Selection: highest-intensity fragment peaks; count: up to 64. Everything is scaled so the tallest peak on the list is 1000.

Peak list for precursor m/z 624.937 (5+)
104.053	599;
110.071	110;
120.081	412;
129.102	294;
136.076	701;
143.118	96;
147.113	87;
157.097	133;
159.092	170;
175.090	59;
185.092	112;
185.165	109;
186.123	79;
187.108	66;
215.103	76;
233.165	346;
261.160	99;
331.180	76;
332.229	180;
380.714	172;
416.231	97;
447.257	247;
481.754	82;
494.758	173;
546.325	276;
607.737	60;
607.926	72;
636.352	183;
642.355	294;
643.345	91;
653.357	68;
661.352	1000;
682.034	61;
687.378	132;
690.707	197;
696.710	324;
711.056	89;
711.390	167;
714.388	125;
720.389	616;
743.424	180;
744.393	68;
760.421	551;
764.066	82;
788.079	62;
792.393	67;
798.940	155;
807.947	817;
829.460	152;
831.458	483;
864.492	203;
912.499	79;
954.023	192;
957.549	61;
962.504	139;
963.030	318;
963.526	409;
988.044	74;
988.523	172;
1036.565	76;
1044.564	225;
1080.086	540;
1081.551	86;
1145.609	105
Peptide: SPESLKEFLKNRPSPLTYAMAVDVDGKK
Confidence: 90%
Competing matches: none
Mods: none; Monoisotopic mass: 3119.6325 Da; Explained intensity: 68%; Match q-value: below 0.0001; Protein: Redoxin domain protein (Amuc_0260, B2UMF4); Residues: 113-140; Precursor neutral mass: 3119.649 Da; Residues whose order the peaks leave open: S1-P2, E3-L16, G26-K27
Ion assignments: 104.053 imm(M), 120.081 imm(F), 129.102 y1-H2O, 136.076 imm(Y), 147.113 y1, 157.097 a2, 185.092 b2, 186.123 internal GK, 187.108 internal VD-CO, 215.103 internal VD, 233.165 internal FL-CO, 261.160 internal FL, 331.180 y6^2, 332.229 y3, 380.714 y7^2, 416.231 y8^2, 447.257 y4, 481.754 y9^2, 546.325 y5, 643.345 y6-H2O, 661.352 y6, 696.710 b18^3, 720.389 b19^3, 760.421 y7, 764.066 b20^3, 831.458 y8, 912.499 b16^2, 954.023 b17-H2O^2, 962.504 y9, 963.030 b17^2, 963.526 b17^2 M+1, 1044.564 b18^2, 1080.086 b19^2, 1145.609 b20^2

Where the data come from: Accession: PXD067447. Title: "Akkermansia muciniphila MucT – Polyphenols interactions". Organism: Akkermansia muciniphila ATCC BAA-835. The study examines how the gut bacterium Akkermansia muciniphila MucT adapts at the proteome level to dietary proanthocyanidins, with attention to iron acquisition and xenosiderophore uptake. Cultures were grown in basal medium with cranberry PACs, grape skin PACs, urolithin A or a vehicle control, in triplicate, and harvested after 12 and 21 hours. Sample conditions: strain: MucT (ATCC BAA-835); material: cells; medium: basal medium; treatment: vehicle control; time: 21 h. Proteins were subjected to digestion with trypsin. The mass spectrometer used was Orbitrap Exploris 480, with HCD as the fragmentation method.